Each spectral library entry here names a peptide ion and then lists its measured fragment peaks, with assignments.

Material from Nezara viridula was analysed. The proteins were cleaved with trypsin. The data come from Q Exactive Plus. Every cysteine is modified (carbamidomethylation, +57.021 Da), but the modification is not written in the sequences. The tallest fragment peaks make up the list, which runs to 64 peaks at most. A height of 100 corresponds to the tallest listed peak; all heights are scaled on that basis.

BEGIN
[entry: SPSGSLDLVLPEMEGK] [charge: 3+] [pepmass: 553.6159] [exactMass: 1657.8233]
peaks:
120.081   11, 129.102   9 "y1-H2O", 133.060   6, 133.086   13, 143.118   3, 147.112   3 "y1", 157.134   3, 166.053   8, 175.119   2, 177.112   2,
185.091   3 "b2", 185.128   2, 185.164   3, 199.109   3 "PE-CO internal", 199.180   2, 204.134   14 "y2", 215.139   2, 225.098   2, 227.068   2, 227.102   17 "PE internal",
227.176   2, 233.165   7, 244.092   9, 261.090   2 "EM internal", 261.159   7, 279.139   7, 311.136   3 "b4-H2O", 315.129   2, 315.165   6 "y3-H2O", 327.202   2,
333.176   8 "y3", 345.660   38 "y6++", 358.143   4 "PEM internal", 402.201   3 "y7++", 441.197   2, 455.150   3, 464.214   19 "y4", 487.186   11 "PEME internal", 511.248   3 "b6-H2O", 522.296   2,
539.245   2, 557.256   10 "PSGSLD internal", 562.217   3, 565.304   2, 593.257   10 "y5", 608.271   3, 619.311   7, 626.273   5 "b7-H2O", 644.287   32 "b7", 646.291   2,
690.312   100 "y6", 721.356   3, 729.376   7 "a8", 732.400   3, 734.451   2, 739.362   13 "b8-H2O", 757.373   26 "b8", 803.396   24 "y7", 828.440   2 "a9", 838.430   10 "b9-H2O",
845.479   7, 856.440   18 "b9", 863.489   4, 902.462   2 "y8"
END
How sure: 0.99